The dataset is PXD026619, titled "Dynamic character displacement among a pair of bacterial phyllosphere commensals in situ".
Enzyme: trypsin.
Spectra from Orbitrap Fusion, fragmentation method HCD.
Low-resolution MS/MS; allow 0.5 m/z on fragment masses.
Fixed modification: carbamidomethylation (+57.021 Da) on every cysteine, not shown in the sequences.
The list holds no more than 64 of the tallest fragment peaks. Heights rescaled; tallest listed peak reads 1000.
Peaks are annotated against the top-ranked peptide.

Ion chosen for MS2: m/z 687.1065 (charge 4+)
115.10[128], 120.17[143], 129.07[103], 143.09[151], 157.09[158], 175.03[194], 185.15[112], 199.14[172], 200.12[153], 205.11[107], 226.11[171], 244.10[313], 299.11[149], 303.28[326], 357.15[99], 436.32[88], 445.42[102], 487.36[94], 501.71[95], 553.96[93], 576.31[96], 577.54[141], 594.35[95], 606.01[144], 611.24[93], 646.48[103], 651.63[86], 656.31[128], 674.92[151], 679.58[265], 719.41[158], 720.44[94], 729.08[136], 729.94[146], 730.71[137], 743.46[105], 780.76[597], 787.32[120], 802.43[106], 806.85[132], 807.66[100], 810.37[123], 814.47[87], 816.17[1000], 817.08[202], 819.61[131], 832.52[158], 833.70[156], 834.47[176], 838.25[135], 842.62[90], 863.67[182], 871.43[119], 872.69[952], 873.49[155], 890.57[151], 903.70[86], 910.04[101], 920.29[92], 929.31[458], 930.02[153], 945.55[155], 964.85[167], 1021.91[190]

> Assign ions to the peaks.
175.03: y1 +R
303.28: y2 +K
719.41: y6
832.52: y7 +I
945.55: y8 +L
606.01: y11²⁺ +GHA
679.58: y12²⁺ +F
729.94: y13²⁺ +T
780.76: y14²⁺ +T
816.17: y15²⁺ +A
872.69: y16²⁺ +I
929.31: y17²⁺ +L
964.85: y18²⁺ +A
1021.91: y19²⁺ +N
143.09: b2 +AA
244.10: b3 +T
576.31: b7
157.09: y1-H2O
814.47: y7-H2O
226.11: b3-H2O
357.15: b4-H2O
871.43: b10-H2O
115.10: a2
120.17: imm F
720.44: y6 M+1

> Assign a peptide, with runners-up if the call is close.
AATMGSGQNALIATTFGHALIATEDKR
Confidence: firm, 99%

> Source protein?
M48 family metalloprotease (HKX05_10195, A0A7Y7QXM5, Sphingomonas sanguinis), residues 326 to 352 (other genes whose proteins hold it: 2).